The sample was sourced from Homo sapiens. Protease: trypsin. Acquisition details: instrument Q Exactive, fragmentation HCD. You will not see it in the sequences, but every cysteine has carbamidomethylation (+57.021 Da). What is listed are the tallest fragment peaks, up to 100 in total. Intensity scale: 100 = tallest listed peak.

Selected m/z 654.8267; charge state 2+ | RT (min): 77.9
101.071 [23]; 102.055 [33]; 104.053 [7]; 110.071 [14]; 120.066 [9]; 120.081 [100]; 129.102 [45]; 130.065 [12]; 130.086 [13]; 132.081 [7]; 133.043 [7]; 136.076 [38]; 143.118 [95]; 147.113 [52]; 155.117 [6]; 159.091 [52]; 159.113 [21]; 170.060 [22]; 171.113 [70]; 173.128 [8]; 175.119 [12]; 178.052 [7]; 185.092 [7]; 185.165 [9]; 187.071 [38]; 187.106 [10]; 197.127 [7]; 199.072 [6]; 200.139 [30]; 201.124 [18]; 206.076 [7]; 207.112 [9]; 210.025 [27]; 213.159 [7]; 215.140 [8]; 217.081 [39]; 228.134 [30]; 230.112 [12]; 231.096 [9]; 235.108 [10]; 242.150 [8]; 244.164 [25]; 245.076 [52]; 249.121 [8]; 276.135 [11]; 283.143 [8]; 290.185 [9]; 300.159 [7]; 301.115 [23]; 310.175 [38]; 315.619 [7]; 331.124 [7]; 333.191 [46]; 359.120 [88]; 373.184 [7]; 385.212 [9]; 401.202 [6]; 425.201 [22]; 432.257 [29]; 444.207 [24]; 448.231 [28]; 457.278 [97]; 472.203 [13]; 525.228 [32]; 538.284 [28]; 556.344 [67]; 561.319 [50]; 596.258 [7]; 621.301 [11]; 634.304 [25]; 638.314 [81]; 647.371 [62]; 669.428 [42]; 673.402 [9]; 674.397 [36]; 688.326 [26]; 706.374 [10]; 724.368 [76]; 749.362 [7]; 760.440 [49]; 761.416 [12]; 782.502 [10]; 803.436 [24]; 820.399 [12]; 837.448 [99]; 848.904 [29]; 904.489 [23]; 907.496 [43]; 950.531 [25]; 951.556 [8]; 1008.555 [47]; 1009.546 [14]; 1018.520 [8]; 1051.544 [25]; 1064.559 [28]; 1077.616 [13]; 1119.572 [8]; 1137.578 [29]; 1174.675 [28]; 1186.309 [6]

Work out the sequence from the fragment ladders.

Precursor at m/z 654.8267 and 2+, hence neutral mass 1307.639 Da.

y series, read from the C-terminus, beginning at water plus a proton (19.018):
y1 147.113: +128.095 = K
y2 310.175: +163.062 = Y
y3 425.201: +115.026 = D
y4 538.284: +113.083 = L/I
y5 724.368: +186.084 = W
y6 837.448: +113.080 = L/I
y7 950.531: +113.083 = L/I
From: last y ion; to: whole peptide (MH+); difference: 358.12 = an unread stretch

Stepping through the b ions from the N-terminus, beginning from a proton (1.007):
b2 245.076: +244.069 = possibly D + E, or M(+15.99) + P (order not shown)
b3 359.120: +114.044 = N
b4 472.203: +113.083 = L/I

Putting the steps together: <gap 244.069>NLLWLDYK. This is not a full sequence. I and L are not distinguished.

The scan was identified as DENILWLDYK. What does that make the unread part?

244.069 Da is DE, whose residues add up to 244.070.
Its calculated mass is 1307.640 Da, and the precursor gives 1307.639.

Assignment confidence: near certain
Peak annotations:
mz,ion
147.113,y1
310.175,y2
425.201,y3
538.284,y4
724.368,y5
837.448,y6
950.531,y7
245.076,b2
359.120,b3
472.203,b4
129.102,y1-H2O
130.086,y1-NH3
217.081,a2
331.124,a3
444.207,a4
102.055,imm E
136.076,imm Y
159.091,imm W